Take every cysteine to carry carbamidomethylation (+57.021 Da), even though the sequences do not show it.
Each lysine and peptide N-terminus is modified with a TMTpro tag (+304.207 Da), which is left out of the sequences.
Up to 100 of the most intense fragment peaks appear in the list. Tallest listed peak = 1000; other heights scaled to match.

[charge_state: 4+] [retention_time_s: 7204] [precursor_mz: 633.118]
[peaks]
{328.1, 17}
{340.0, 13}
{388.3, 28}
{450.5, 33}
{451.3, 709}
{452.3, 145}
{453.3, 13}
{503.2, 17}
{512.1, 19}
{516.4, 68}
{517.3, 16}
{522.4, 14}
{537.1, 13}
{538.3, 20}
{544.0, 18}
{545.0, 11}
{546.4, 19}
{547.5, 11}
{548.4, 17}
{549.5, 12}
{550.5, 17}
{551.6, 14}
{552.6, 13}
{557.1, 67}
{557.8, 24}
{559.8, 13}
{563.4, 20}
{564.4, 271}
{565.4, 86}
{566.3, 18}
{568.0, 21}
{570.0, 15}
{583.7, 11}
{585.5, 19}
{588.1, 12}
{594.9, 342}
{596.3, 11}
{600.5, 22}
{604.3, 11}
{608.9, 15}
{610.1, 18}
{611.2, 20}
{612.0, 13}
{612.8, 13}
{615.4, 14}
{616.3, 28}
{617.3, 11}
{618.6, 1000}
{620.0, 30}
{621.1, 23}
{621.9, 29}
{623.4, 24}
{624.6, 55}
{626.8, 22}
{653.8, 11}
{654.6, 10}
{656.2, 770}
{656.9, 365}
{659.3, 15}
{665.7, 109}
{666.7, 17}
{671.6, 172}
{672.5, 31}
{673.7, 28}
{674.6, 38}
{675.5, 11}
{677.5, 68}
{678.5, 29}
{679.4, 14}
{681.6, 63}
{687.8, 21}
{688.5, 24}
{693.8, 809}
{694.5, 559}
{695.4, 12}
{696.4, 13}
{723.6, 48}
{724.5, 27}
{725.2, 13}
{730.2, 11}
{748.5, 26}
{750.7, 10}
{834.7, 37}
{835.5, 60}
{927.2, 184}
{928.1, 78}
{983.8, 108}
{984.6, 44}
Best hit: REEAAAVPAAAPDDLALLK
Conf.: 0.98
Modifications: only the fixed ones; Formula: C100[13C]14H191N25[15N]4O34; Calculated mass: 2528.4459 Da; Matched intensity: 31%; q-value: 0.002; Source protein: Protein LYRIC (MTDH, Q86UE4); Location: 89-107; Protein's organism: Homo sapiens; Neutral mass: 2528.443 Da; Order taken from the database: R1-A9, P12-L15
Fragment matches: {"451.3": "y1+", "452.3": "y1+ 13C", "564.4": "y2+", "565.4": "y2+ 13C", "594.9": "y8++", "600.5": "b9++", "665.7": "y10++", "671.6": "b11++", "677.5": "y3+", "678.5": "y3+ 13C", "748.5": "y4+", "927.2": "b16++", "983.8": "b17++"}

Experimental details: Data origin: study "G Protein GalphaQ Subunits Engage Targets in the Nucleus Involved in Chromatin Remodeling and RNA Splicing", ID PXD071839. Species sampled: Homo sapiens. Sample conditions: strain: HEK293A; material: cells; extract: streptavidin pulldown of biotinylated proteins; multiplexed conditions: Galphaq(Q209L)-TurboID, Galphaq(wild type)-TurboID, TurboID-CaaX control. Cleavage enzyme: trypsin. The fragmentation method was CID, and the measurements were made on Orbitrap Fusion. Fragment m/z values are accurate only to about 0.5.